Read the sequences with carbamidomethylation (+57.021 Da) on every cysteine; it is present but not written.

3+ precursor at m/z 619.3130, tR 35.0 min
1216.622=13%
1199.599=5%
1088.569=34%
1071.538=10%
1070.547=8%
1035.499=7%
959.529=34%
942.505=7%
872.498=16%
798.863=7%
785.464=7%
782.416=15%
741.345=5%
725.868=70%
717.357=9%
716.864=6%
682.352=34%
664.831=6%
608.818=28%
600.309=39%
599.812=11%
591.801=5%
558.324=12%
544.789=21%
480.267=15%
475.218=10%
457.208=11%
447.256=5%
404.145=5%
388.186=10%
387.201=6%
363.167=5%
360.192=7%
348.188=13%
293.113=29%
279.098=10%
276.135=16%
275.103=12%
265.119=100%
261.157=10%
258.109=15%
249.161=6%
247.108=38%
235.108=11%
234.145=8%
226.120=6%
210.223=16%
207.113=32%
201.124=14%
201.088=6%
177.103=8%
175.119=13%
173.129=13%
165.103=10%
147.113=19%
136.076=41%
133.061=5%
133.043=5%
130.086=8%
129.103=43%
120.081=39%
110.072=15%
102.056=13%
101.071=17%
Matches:
* EYLSFQESSARPISNK, high, 99%
Modified residues: none
Elemental formula: C81H126N22O28
Precursor mass error: +3.2 ppm
Intensity explained: 80%
Cleavages seen: 12 of 15
Residues the ladder does not order: E1-Y2, A10-R11, P12-I13
Fragment annotation: 101.071 [immonium Q], 102.056 [a(1)], 120.081 [immonium F], 129.103 [y(1)-H2O], 130.086 [y(1)-NH3], 136.076 [immonium Y], 147.113 [y(1)], 173.129 [internal-LS-CO], 201.124 [internal-LS], 207.113 [internal-SF-CO], 235.108 [internal-SF], 258.109 [internal-QE], 261.157 [y(2)], 265.119 [a(2)], 275.103 [b(2)-H2O], 276.135 [internal-FQ], 293.113 [b(2)], 348.188 [y(3)], 363.167 [internal-SFQ], 388.186 [b(3)-H2O], 475.218 [b(4)-H2O], 480.267 [y(9)++], 544.789 [y(10)++], 558.324 [y(5)], 599.812 [y(11)-H2O++], 600.309 [y(11)-NH3++], 608.818 [y(11)++], 682.352 [y(12)++], 716.864 [y(13)-H2O++], 717.357 [y(13)-NH3++], 725.868 [y(13)++], 782.416 [y(14)++], 785.464 [y(7)], 872.498 [y(8)], 942.505 [y(9)-NH3], 959.529 [y(9)], 1071.538 [y(10)-NH3], 1088.569 [y(10)], 1199.599 [y(11)-NH3], 1216.622 [y(11)]

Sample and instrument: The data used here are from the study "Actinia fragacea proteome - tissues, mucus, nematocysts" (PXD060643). The biological material was derived from Actinia fragacea. Experimental condition: extract: SDT buffer protein extract, trypsin digest. Enzymatic digestion was performed using trypsin. Note that the data were acquired on Q Exactive HF with HCD fragmentation.